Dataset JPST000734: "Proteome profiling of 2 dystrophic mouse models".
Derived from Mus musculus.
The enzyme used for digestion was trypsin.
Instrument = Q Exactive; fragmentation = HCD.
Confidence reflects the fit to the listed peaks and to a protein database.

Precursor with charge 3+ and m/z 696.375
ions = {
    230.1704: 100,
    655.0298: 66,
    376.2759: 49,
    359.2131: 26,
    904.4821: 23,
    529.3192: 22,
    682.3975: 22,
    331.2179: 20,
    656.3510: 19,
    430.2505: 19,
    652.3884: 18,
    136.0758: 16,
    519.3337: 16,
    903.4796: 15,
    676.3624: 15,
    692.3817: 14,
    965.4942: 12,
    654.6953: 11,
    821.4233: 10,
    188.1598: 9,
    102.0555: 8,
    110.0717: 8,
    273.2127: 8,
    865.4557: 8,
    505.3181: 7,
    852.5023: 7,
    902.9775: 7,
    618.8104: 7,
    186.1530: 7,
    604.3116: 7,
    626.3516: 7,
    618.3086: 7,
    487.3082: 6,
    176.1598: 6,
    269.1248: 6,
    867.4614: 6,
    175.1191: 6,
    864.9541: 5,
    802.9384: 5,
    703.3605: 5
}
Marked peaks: y1 = 376.2759 | y2 = 519.3337 | y3 = 682.3975 | y5 = 852.5023 | y12^2+ = 864.9541 | b1 = 359.2131 | b2 = 430.2505 | b3 = 529.3192 | b4 = 692.3817 | b5 = 821.4233 | b8^2+ = 618.3086 | b10^2+ = 703.3605 | a1 = 331.2179 | immonium E = 102.0555 | immonium Y = 136.0758 | cleaved tag = 230.1704 | b8^2+ isotope = 618.8104 | y12^2+ isotope = 865.4557
Best candidate: (tmt)-EAVYEREEAVYE(me)K(tmt) (likely)
Neutral mass: 2086.103 Da